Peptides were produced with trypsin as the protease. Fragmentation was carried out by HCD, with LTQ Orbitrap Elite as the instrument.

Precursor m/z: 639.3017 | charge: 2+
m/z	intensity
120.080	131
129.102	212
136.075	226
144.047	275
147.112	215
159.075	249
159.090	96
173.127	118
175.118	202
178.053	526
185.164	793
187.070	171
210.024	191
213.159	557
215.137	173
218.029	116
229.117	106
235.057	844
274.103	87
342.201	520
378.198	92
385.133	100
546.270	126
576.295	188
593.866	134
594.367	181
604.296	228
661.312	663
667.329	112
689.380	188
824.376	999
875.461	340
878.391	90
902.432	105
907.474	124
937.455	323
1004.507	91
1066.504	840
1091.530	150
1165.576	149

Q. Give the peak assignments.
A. 147.11 (y1) | 576.30 (y5) | 689.38 (y6) | 875.46 (y7) | 1004.51 (y8) | 1091.53 (y9) | 546.27 (y9(2+)) | 187.07 (b2) | 274.10 (b3) | 129.10 (y1-H2O) | 385.13 (b4-H2O) | 159.08 (a2) | 159.09 (imm W)

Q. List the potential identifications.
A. DASEWLDKADK
How sure: 99%

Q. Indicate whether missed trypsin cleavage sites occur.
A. The number of missed sites is 1: after K8.